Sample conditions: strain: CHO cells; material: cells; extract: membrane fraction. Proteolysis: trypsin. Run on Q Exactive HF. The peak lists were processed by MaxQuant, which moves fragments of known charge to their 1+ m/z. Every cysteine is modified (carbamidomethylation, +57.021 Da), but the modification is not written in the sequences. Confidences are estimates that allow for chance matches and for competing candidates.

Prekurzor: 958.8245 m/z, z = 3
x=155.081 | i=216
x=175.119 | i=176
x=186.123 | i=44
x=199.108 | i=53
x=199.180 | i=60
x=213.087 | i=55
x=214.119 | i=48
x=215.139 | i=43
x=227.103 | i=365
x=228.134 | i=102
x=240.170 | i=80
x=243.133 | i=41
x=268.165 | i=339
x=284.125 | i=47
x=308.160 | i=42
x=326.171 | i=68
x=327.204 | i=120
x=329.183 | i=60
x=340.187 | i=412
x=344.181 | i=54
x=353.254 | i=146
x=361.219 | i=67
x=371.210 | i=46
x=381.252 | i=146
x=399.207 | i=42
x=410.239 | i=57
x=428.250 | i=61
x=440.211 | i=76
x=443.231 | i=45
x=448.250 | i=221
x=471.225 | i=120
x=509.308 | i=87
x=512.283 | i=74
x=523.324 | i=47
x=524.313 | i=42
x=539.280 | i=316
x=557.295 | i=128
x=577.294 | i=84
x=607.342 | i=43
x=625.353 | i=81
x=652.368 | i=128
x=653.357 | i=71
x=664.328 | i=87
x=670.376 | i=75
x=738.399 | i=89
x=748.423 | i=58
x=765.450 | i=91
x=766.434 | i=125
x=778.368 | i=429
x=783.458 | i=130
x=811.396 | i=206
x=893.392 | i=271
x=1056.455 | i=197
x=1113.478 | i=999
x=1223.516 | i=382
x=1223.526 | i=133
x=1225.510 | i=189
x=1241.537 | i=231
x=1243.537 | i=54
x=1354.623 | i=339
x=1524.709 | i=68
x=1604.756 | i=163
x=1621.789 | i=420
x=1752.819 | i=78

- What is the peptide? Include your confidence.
  1. ETLNVLLPEIMPGLIQGYDNSESSVR [firm, 99%]

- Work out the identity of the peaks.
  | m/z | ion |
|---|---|
| 155.081 | int. PG |
| 175.119 | y1 |
| 186.123 | int. NV-CO |
| 199.108 | int. PE-CO |
| 213.087 | b2-H2O |
| 214.119 | int. NV |
| 215.139 | int. TL |
| 227.103 | int. PE |
| 228.134 | int. LN |
| 243.133 | int. EI |
| 268.165 | int. PGL |
| 326.171 | b3-H2O |
| 327.204 | int. LNV |
| 329.183 | int. TLN |
| 340.187 | int. LPE |
| 344.181 | b3 |
| 361.219 | y3 |
| 381.252 | int. PGLI |
| 399.207 | int. IMPG |
| 428.250 | int. TLNV |
| 440.211 | b4-H2O |
| 448.250 | y4 |
| 471.225 | int. PEIM |
| 509.308 | int. PGLIQ |
| 539.280 | b5-H2O |
| 557.295 | b5 |
| 577.294 | y5 |
| 652.368 | b6-H2O |
| 664.328 | y6 |
| 670.376 | b6 |
| 765.450 | b7-H2O |
| 766.434 | b7-NH3 |
| 778.368 | y7 |
| 783.458 | b7 |
| 811.396 | y15 2+ |
| 893.392 | y8 |
| 1056.455 | y9 |
| 1113.478 | y10 |
| 1223.526 | y11-H2O |
| 1241.537 | y11 |
| 1354.623 | y12 |
| 1604.756 | y15-NH3 |
| 1621.789 | y15 |
| 1752.819 | y16 |

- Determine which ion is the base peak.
  The peak at m/z 1113.478 is assigned to y10, which represents the last 10 residues (GYDNSESSVR), charge 1+.

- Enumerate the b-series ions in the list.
  b3, b5, b6 and b7.